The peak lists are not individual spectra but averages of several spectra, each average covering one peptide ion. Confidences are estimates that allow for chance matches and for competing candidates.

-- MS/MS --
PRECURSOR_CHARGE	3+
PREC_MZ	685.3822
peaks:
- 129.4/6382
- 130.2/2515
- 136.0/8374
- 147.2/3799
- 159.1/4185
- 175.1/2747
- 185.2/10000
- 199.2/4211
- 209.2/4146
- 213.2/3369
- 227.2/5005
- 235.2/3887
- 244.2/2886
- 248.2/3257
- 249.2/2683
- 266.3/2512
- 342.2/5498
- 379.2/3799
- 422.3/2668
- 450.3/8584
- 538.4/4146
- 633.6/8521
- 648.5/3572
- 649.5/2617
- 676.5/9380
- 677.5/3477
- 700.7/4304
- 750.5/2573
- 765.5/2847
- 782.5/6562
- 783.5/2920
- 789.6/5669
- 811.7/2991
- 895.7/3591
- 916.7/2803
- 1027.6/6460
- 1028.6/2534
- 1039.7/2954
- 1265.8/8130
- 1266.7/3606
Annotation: 676.5 is b7, 450.3 is b5, 633.6 is y10²⁺, 136.0 is Imm-Y, 1265.8 is y10, 789.6 is b8, 209.2 is b2, 147.2 is y1, 379.2 is b4, 1266.7 is y10 isotope, 648.5 is y5, 677.5 is b7 isotope, 248.2 is b3-H2O, 811.7 is y6, 1039.7 is y8, 422.3 is a5, 266.3 is b3
Proposed sequence: AHGLAPEIPEDLYFLIKK (0.99)
Modified residues: none; Monoisotopic mass: 2053.1248 Da; Order not shown by the fragments: A1-H2, P6-E7, P9-E10, D11-L12, F14-K17

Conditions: The sample was sourced from Zea mays. Fragmented by HCD. Fragment tolerance: 0.5 m/z.